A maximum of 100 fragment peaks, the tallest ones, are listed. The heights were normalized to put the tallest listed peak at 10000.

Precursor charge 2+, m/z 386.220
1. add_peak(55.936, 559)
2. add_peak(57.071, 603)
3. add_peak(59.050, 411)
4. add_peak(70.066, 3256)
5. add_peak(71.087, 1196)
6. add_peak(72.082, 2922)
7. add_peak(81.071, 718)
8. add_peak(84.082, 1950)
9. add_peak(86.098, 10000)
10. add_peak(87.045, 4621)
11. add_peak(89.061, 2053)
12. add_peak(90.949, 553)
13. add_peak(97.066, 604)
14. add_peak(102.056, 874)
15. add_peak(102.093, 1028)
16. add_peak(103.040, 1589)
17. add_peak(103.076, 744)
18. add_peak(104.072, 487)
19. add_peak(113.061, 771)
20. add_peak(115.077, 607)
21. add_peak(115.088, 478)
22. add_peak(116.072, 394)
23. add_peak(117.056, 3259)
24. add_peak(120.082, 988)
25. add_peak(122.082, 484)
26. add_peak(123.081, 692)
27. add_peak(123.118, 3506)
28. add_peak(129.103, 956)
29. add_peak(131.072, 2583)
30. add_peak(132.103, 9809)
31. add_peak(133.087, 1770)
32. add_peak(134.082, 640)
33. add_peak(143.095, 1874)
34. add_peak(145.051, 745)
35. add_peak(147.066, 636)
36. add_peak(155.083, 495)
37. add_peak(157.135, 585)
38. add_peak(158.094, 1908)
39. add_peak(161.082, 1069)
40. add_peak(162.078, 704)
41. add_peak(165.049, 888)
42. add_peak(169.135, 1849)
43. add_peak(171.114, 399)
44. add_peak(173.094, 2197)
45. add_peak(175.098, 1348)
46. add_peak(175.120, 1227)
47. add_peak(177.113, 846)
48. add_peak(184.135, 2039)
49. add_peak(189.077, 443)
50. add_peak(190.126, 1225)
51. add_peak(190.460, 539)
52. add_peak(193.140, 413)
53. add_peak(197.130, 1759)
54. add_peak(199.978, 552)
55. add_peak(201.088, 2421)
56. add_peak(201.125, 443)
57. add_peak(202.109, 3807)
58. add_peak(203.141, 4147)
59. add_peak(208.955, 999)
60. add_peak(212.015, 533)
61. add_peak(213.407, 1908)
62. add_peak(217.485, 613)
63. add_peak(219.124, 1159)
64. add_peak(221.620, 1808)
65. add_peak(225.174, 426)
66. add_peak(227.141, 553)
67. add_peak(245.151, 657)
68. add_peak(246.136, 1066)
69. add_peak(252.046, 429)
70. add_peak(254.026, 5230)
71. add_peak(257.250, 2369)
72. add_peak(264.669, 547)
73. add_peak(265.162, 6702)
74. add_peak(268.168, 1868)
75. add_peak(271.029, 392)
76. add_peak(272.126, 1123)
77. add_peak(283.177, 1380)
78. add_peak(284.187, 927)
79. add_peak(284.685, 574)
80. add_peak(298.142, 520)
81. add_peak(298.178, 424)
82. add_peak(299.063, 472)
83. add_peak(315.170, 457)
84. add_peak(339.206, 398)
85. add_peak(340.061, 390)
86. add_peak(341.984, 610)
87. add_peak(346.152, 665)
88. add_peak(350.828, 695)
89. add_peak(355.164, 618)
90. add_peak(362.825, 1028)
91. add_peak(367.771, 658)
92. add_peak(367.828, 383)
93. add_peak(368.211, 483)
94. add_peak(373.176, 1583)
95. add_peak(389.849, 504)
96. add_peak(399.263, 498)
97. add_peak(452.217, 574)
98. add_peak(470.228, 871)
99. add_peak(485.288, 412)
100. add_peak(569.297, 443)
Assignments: {"132.103": "y1 +L", "203.141": "y2 +A", "399.263": "y4 +PV", "201.088": "b2 +AE", "272.126": "b3 +A", "373.176": "b4 +T", "470.228": "b5 +P", "569.297": "b6 +V", "355.164": "b4-H2O", "452.217": "b5-H2O", "173.094": "a2", "268.168": "internal-PVA", "298.178": "internal-TPV", "70.066": "Imm-P", "72.082": "Imm-V", "86.098": "Imm-L/I", "102.056": "Imm-E"}
Best candidate: AEATPVAL
Estimated probability: 98%
Close rivals: n/a
Mods: none
Elemental formula: C34H58N8O12
Theoretical neutral mass: 770.4174 Da
Backbone bonds with an ion: 6 of 7
Protein's organism: Homo sapiens

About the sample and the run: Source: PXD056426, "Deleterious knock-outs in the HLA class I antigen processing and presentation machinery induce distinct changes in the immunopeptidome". The sample under study is from Homo sapiens. Sample conditions: strain: HAP1; material: cultured cells; extract: HLA class I immunopeptides (W6/32 immunoprecipitation). Data were acquired on peptides that had not been treated with a protease. Setup: Q Exactive HF, HCD.